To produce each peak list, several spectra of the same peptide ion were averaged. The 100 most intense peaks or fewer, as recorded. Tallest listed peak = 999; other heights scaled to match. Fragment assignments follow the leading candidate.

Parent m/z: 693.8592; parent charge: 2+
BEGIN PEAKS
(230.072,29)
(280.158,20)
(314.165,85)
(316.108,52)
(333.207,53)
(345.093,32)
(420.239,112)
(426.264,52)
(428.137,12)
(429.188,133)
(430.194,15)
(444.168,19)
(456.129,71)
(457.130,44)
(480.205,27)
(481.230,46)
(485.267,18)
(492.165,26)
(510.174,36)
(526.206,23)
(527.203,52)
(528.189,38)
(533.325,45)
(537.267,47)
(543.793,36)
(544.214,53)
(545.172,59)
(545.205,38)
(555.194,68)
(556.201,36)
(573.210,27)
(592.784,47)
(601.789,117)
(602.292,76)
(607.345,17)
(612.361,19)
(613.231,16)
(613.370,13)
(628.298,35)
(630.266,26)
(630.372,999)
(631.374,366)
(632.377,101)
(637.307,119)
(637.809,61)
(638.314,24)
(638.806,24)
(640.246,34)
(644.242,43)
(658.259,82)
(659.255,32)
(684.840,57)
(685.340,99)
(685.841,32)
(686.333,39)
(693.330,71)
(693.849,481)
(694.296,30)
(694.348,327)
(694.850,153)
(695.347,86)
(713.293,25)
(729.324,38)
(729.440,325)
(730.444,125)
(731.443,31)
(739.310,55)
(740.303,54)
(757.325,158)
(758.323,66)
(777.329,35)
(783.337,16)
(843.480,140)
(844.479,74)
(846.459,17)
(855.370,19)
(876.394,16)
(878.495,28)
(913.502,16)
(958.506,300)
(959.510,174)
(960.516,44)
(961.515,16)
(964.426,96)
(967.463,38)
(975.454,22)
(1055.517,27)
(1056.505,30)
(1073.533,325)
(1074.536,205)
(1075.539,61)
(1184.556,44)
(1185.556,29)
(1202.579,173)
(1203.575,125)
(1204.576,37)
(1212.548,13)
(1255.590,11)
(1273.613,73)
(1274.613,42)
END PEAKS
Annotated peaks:
m/z 333.207: y3 +SVK
m/z 420.239: y4 +S
m/z 533.325: y5 +L
m/z 630.372: y6 +P
m/z 729.440: y7 +V
m/z 843.480: y8 +N
m/z 958.506: y9 +N[Deamidated]
m/z 1073.533: y10 +D
m/z 537.267: y10²⁺
m/z 1202.579: y11 +E
m/z 601.789: y11²⁺
m/z 1273.613: y12 +A
m/z 637.307: y12²⁺
m/z 314.165: b3 +LAE
m/z 429.188: b4 +D
m/z 544.214: b5 +N[Deamidated]
m/z 658.259: b6 +N
m/z 757.325: b7 +V
m/z 967.463: b9 +PL
m/z 612.361: y6-H2O
m/z 1055.517: y10-H2O
m/z 1056.505: y10-NH3
m/z 1184.556: y11-H2O
m/z 592.784: y11-H2O²⁺
m/z 1255.590: y12-H2O
m/z 628.298: y12-H2O²⁺
m/z 526.206: b5-H2O
m/z 640.246: b6-H2O
m/z 739.310: b7-H2O
m/z 740.303: b7-NH3
m/z 630.266: a6
m/z 729.324: a7
m/z 684.840: p-H2O²⁺
m/z 685.340: p-NH3²⁺
m/z 693.849: p²⁺
m/z 230.072: internal-N[Deamidated]N
m/z 316.108: internal-AED
m/z 345.093: internal-DN[Deamidated]N
m/z 444.168: internal-DN[Deamidated]NV
m/z 430.194: b4 M+1
m/z 602.292: y11²⁺ M+1
m/z 613.370: y6-H2O M+1
m/z 631.374: y6 M+1
m/z 632.377: y6 M+2
m/z 637.809: y12²⁺ M+1
m/z 638.314: y12²⁺ M+2
m/z 638.806: y12²⁺ M+3
m/z 659.255: b6 M+1
m/z 685.841: p-NH3²⁺ M+1
m/z 686.333: p-NH3²⁺ M+2
m/z 694.348: p²⁺ M+1
m/z 694.850: p²⁺ M+2
m/z 695.347: p²⁺ M+3
m/z 730.444: y7 M+1
m/z 731.443: y7 M+2
m/z 758.323: b7 M+1
m/z 844.479: y8 M+1
m/z 959.510: y9 M+1
m/z 960.516: y9 M+2
m/z 961.515: y9 M+3
m/z 1074.536: y10 M+1
m/z 1075.539: y10 M+2
m/z 1185.556: y11-H2O M+1
m/z 1203.575: y11 M+1
m/z 1204.576: y11 M+2
m/z 1274.613: y12 M+1
Call: LAEDN[Deamidated]NVPLSSVK [99%]
Mods: deamidation on N5
Explained intensity: 85%
Backbone bonds with an ion: 10 of 12
Order not shown by the fragments: S11-K13

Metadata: The biological material was derived from Zea mays. Ions fragmented via CID.